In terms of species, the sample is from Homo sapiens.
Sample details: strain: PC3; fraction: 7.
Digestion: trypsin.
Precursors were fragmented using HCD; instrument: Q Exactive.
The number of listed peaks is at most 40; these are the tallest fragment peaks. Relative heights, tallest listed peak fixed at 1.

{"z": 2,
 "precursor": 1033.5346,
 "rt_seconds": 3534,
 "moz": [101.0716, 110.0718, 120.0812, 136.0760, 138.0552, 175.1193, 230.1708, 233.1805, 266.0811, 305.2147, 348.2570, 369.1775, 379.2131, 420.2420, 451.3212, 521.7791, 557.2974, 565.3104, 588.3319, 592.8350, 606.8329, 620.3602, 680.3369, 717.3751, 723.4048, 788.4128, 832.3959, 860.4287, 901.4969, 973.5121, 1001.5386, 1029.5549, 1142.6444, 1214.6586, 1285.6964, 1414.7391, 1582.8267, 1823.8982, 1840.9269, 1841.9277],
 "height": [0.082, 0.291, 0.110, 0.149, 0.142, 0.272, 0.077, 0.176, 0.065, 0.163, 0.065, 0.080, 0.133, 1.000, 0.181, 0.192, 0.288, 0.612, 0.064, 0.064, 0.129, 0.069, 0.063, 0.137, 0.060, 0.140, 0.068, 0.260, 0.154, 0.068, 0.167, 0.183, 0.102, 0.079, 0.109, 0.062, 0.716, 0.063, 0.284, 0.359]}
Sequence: [TMTpro]-DPAEALQLPM[Oxidation]DYVQR [99%]
Modified residues: a TMTpro tag on the N-terminus and oxidation on M10
Theoretical neutral mass: 2065.0475 Da
Bond coverage: 10 of 14
Source protein: Phenylalanine--tRNA ligase alpha subunit (FARSA, Q9Y285)
Location: 281-295
Observed mass: 2065.055 Da
Labelled peaks: y1 = 175.1193, y4 = 565.3104, y5 = 680.3369, b1 = 420.2420, b3 = 588.3319, b4 = 717.3751, b5 = 788.4128, b6 = 901.4969, b7 = 1029.5549, b8 = 1142.6444, y7-CH4SO = 860.4287, y8-CH4SO = 973.5121, y10-CH4SO = 1214.6586, y11-CH4SO = 1285.6964, y12-CH4SO = 1414.7391, y14-CH4SO = 1582.8267, precursor-CH4SO++ = 1001.5386, int PAEA = 369.1775, immonium Q = 101.0716, immonium Y = 136.0760, cleaved tag = 305.2147